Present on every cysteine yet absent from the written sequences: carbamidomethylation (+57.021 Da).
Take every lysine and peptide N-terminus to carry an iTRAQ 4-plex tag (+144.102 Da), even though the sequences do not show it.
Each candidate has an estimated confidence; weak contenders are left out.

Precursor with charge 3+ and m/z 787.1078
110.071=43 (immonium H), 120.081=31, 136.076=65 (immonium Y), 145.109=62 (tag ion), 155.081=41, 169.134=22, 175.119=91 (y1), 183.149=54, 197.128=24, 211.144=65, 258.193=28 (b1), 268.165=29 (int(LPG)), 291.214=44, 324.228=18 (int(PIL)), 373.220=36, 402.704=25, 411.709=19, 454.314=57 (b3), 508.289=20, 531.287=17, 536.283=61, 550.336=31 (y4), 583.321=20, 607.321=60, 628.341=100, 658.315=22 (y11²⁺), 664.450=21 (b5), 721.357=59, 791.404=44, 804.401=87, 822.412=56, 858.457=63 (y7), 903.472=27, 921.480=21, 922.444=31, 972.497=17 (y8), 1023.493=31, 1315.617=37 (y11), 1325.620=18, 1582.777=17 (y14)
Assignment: IPVPILPGLPMN[Deamidated]NHGNYIVR [80%]; else IPVPILPGLPMNN[Deamidated]HGNYIVR [5%]
Protein match: Electron transfer flavoprotein-ubiquinone oxidoreductase, mitochondrial (Etfdh, Q921G7); Taxon: Mus musculus; Measured neutral mass: 2358.302 Da

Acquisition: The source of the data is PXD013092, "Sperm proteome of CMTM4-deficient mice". Sample: Mus musculus. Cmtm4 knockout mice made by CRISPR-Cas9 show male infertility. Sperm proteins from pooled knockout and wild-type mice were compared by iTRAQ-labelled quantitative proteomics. Experimental condition: material: sperm; itraq mix: Cmtm4 knockout and wild type. Peptides were generated by digestion with trypsin. Run on Q Exactive.